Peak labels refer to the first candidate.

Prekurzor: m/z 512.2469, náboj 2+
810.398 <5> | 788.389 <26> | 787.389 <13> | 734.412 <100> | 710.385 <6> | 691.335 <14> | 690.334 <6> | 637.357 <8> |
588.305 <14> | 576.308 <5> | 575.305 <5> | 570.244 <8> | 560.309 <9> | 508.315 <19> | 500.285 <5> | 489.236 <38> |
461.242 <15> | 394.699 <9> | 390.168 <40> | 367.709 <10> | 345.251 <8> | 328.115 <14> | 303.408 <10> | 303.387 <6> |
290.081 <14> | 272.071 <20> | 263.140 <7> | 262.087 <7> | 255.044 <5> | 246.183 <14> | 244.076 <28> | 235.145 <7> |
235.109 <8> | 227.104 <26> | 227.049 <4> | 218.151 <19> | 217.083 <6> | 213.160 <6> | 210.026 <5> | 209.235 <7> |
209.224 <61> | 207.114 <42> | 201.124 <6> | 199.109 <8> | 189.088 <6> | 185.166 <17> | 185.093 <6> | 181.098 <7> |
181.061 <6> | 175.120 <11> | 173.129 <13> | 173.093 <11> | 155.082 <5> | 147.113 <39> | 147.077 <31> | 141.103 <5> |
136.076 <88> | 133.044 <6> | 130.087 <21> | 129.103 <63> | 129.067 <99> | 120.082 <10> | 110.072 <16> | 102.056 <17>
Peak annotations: {"y1 +K": 147.113, "y2 +V": 246.183, "y3 +V": 345.251, "y4 +Y": 508.315, "y5 +E": 637.357, "y6 +P": 734.412, "y6++": 367.709, "b2 +EC(+57.02)": 290.081, "y1-H2O": 129.103, "y1-NH3": 130.087, "b2-H2O": 272.071, "a1": 102.056, "a2": 262.087, "int PEY": 390.168, "int PEYV": 489.236, "int PEYVV": 588.305, "immonium C(cam)": 133.044, "immonium Y": 136.076}
Candidates, best first:
  EC(+57.02)PEYVVK (secure, 99%)
Modifications: carbamidomethylation on C2
Calculated mass: 1022.4743 Da
Precursor error: +4.8 ppm
Matched intensity: 45%
Bond coverage: 6 of 7
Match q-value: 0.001
Protein match: Succinate--CoA ligase [GDP-forming] subunit beta, mitochondrial (ScsbetaG, Q9V470)
Protein positions: 61-68
Taxon: Drosophila melanogaster
Residues the ladder does not order: E1-C2

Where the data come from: Sample organism: Drosophila melanogaster. The digest was prepared with trypsin. Method used for fragmentation: HCD.